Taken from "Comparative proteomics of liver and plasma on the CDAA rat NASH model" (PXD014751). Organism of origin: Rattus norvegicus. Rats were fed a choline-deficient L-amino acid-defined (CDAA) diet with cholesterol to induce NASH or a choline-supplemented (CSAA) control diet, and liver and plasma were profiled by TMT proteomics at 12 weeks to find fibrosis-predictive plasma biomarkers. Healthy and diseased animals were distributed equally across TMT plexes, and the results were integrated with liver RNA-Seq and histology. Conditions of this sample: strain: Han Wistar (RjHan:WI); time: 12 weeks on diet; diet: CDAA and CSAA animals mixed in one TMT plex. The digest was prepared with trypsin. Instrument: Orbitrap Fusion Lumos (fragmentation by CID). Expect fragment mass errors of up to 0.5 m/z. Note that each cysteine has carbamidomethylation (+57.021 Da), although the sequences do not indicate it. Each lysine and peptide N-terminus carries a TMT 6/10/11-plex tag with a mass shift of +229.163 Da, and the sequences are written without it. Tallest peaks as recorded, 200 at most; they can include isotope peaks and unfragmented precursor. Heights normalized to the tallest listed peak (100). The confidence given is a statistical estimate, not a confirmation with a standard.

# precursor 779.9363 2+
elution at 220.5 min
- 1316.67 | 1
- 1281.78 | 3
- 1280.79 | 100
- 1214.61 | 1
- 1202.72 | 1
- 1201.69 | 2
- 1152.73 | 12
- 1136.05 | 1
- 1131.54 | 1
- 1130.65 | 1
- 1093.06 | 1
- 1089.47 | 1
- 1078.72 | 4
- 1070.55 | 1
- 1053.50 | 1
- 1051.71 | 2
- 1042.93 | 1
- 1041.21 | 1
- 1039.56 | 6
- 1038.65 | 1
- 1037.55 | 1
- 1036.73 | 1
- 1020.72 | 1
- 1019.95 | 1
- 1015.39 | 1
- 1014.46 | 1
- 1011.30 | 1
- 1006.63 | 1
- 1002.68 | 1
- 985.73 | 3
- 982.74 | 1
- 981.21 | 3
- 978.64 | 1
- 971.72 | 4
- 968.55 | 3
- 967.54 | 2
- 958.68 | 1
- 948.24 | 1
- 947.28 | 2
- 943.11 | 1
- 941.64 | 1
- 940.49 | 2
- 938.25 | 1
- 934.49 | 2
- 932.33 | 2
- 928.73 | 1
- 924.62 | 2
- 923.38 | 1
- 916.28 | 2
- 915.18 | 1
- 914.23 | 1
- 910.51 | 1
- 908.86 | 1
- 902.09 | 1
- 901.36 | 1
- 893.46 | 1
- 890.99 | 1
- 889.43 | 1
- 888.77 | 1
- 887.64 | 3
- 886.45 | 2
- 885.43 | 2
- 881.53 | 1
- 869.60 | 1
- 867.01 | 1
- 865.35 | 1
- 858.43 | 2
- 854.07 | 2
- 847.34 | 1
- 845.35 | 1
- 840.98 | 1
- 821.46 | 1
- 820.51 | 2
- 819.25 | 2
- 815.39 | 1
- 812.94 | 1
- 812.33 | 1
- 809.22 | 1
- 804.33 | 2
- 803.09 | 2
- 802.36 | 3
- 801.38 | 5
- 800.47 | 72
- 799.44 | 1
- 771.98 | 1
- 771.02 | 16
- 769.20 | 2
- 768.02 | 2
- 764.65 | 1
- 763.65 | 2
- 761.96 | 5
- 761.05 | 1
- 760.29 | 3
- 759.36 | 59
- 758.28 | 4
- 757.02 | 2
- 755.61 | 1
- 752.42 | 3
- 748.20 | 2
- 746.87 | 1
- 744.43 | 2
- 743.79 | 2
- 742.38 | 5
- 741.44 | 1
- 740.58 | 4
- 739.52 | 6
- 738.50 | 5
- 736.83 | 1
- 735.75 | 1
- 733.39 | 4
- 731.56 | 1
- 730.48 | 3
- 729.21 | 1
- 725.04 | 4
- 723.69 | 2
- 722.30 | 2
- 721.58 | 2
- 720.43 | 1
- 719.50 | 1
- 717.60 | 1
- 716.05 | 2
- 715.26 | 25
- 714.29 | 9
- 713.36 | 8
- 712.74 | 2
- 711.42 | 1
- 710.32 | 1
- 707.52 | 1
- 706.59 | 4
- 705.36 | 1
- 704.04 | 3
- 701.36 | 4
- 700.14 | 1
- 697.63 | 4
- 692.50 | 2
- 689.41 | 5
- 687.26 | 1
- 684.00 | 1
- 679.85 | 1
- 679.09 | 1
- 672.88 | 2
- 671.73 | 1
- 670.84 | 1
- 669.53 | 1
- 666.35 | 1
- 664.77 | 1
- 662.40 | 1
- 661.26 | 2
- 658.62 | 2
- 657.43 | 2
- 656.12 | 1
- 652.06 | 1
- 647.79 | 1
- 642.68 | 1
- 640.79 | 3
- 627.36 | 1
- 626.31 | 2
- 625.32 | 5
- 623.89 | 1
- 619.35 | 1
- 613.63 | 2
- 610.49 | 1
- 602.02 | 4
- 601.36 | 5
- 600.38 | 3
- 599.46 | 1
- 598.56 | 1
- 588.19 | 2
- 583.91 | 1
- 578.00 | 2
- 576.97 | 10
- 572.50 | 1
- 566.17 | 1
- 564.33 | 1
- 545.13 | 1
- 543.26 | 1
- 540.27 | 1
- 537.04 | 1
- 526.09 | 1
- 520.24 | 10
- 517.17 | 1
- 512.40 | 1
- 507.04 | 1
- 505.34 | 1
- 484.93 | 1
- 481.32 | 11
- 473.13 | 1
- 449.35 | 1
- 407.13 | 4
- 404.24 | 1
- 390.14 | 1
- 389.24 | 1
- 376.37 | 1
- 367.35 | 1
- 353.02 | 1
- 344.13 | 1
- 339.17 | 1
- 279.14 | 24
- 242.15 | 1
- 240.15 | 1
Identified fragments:
1280.79 → b11
800.47 → b6
759.36 → y7
279.14 → y2
771.02 → parent-H2O++
1152.73 → b10
520.24 → y4
1039.56 → b9
801.38 → b6 isotope
742.38 → y7-NH3
701.36 → b5
407.13 → y3
968.55 → b8
1281.78 → b11 isotope
760.29 → y7 isotope
858.43 → y8
Proposed peptide: DGSVLVPAALQPY (99%)
Modified residues: only the fixed ones | Mass error: -1.6 ppm | Bond coverage: 6 of 12 | Neutral mass: 1557.858 Da | Residues the ladder does not order: D1-L5, P7-A8, P12-Y13